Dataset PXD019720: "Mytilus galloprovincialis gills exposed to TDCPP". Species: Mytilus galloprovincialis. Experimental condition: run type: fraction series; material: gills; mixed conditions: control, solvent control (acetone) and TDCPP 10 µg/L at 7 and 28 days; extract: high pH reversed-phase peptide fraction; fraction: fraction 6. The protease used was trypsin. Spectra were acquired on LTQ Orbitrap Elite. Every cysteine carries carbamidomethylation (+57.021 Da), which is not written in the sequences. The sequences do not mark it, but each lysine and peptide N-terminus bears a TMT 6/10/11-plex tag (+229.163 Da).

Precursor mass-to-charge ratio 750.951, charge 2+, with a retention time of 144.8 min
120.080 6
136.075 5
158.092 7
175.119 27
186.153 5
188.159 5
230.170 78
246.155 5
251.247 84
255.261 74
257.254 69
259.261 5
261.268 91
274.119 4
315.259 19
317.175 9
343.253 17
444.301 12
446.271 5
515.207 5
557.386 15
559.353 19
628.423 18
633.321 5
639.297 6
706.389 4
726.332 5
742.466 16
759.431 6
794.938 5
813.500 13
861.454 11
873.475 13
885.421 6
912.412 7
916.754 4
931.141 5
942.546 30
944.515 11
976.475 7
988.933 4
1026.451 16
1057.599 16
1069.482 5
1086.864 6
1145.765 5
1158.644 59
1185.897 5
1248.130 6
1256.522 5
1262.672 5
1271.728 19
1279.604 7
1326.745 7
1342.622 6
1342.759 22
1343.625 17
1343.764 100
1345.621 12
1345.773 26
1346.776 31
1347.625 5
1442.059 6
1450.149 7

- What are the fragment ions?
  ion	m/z
y1	175.119
y2	246.155
y4	446.271
y5	559.353
y7	759.431
y8	873.475
y9	944.515
y10	1057.599
y11	1158.644
b1	343.253
b2	444.301
b3	557.386
b4	628.423
b5	742.466
b6	813.500
b7	942.546
y1-17	158.092
a1	315.259
cleaved tag	230.170

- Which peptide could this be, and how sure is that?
  - ITIANAELSLAR - 0.99
Likely interfering peptide: YMDSWNLVSR (2+, m/z 750.38): b3 639.297, b4 726.332, y7 861.454, b5 912.412, b6 1026.451